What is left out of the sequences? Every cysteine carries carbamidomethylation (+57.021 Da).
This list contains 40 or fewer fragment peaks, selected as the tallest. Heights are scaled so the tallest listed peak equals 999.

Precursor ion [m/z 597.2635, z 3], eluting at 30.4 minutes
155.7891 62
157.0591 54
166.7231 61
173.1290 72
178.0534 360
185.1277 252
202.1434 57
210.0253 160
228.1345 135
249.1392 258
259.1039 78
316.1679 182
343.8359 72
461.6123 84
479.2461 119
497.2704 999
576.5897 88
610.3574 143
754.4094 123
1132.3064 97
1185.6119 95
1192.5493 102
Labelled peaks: 185.1277 -> y1, 497.2704 -> y4, 249.1392 -> y4 2+, 610.3574 -> y5, 754.4094 -> y7, 259.1039 -> b4
Call: GGGSCSGSAGGGGSGSLPSQR(+10.01)
Probability: 90%
Modifications: a heavy SILAC label on R21
Theoretical neutral mass: 1788.7685 Da
Matched intensity: 51%
Source protein: Protein CASC3 (CASC3, O15234)
Protein positions: 32-52
Measured neutral mass: 1788.769 Da
Order not fixed by the main ion series: G1-S4, C5-S14, G15-S16, P18-Q20

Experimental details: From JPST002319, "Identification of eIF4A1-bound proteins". The sample originates from Homo sapiens. The sample: strain: HEK293; material: cells; extract: streptavidin pulldown; silac mix: light naive cells vs heavy SBP-tagged eIF4A1-expressing cells. Protease: trypsin. Mass spectrometer: Q Exactive.